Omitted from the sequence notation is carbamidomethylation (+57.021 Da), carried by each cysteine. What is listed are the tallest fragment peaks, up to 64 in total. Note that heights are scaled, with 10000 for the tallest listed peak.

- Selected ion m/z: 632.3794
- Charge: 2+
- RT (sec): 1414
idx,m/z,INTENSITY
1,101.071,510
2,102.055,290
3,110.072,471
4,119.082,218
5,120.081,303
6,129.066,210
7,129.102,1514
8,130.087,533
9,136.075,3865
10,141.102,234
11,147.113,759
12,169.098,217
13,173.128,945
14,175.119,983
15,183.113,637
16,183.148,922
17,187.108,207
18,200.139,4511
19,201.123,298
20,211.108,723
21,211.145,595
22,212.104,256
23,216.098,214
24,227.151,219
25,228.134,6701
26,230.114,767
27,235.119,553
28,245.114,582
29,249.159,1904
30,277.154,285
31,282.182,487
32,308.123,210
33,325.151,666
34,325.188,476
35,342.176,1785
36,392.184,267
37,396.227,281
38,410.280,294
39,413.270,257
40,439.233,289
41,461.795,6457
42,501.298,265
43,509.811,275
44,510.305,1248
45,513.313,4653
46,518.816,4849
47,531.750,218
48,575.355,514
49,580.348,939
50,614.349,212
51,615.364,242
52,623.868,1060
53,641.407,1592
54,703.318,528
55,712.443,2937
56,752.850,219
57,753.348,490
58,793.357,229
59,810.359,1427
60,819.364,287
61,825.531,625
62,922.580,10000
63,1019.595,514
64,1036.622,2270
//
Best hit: NLNPIAKPLAGR (prob. 99%)
Modifications: none | Molecular formula: C56H98N18O15 | Intensity explained: 72% | Cleavages seen: 8 of 11 | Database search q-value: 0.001
Fragment annotation: 175.119 y1, 513.313 y5, 641.407 y6, 712.443 y7, 825.531 y8, 413.270 y8++, 922.580 y9, 461.795 y9++, 1036.622 y10, 518.816 y10++, 575.355 y11++, 228.134 b2, 342.176 b3, 439.233 b4, 1019.595 y10-NH3, 510.305 y10-NH3++, 211.108 b2-NH3, 325.151 b3-NH3, 200.139 a2, 623.868 p-NH3++, 101.071 int AG-CO, 129.066 int AG, 183.148 int PI-CO, 211.145 int PI, 212.104 int NP, 282.182 int PIA, 325.188 int LNP

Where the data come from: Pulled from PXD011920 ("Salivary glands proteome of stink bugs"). Experimental condition: material: salivary glands (mature females); extract: soluble protein, trypsin digest. Peptides were produced with trypsin as the protease. MS instrument: Q Exactive Plus.